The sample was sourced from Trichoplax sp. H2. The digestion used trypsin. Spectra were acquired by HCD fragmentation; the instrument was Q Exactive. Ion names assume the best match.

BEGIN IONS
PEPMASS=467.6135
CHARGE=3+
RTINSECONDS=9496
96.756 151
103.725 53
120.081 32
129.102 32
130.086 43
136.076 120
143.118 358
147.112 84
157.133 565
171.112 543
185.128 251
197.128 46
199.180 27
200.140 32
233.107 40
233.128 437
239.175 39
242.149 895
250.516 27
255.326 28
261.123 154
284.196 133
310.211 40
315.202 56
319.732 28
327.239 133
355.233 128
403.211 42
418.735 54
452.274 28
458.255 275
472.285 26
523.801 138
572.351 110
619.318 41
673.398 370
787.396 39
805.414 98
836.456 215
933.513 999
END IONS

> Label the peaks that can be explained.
[(129.102, "y1-H2O"), (130.086, "y1-NH3"), (136.076, "Y immonium"), (143.118, "a2"), (147.112, "y1"), (157.133, "internal IA-CO"), (171.112, "b2"), (185.128, "internal IA"), (200.140, "y2-H2O"), (233.128, "internal PY-CO"), (242.149, "internal GIA"), (261.123, "internal PY"), (284.196, "b3"), (315.202, "y3"), (327.239, "a4"), (355.233, "b4"), (418.735, "y7++"), (458.255, "y8-H2O++"), (523.801, "y9++"), (572.351, "y5"), (619.318, "internal PYTTR"), (673.398, "y6"), (836.456, "y7"), (933.513, "y8")]

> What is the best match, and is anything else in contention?
LGIAIPYTTRPAK
Estimated probability: 0.99

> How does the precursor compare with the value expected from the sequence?
That is an error of 0.0 ppm, since the calculated m/z is 467.6135.

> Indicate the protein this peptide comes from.
MAGUK p55 subfamily member 2 (TRIADDRAFT_63748, B3RRY4, Trichoplax adhaerens), residues 391 to 403.